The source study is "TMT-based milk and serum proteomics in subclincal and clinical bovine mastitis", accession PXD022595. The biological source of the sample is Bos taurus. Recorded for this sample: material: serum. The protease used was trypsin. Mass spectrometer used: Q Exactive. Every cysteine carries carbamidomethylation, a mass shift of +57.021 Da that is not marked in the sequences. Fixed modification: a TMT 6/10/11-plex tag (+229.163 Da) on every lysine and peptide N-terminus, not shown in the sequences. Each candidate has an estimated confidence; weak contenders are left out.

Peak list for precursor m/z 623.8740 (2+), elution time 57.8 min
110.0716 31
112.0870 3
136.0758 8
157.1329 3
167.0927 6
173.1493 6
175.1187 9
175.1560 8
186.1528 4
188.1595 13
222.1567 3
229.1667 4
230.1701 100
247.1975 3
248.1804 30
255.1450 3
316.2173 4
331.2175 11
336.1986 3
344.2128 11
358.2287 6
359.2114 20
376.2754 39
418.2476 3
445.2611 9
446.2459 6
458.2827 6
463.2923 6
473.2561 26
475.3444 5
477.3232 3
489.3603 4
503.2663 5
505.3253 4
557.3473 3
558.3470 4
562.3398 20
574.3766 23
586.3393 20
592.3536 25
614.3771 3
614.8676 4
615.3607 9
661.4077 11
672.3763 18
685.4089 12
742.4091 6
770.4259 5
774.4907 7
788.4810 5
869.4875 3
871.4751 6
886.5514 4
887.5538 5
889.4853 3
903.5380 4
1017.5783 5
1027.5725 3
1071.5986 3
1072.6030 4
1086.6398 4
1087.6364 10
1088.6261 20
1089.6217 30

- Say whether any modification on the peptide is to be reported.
  Modifications to report: none.

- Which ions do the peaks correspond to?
  whole tag = 230.1701; a1 = 316.2173; b1 = 344.2128; y1 = 376.2754; a2 = 445.2611; b2 = 473.2561; a3 = 558.3470; y3 = 562.3398; b3 = 586.3393; prec-H2O++ = 614.8676; prec-NH3++ = 615.3607; y4 = 661.4077; b4 = 685.4089; y5 = 774.4907; b6 = 871.4751; y6 = 903.5380

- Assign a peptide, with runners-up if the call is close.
  NELVGEK
Estimated confidence: 99%

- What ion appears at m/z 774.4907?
  m/z 774.4907 is assigned as y5, that is, the last 5 residues (LVGEK), charge 1+.

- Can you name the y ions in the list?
  y1, y3, y4, y5 and y6.

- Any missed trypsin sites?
  No, none.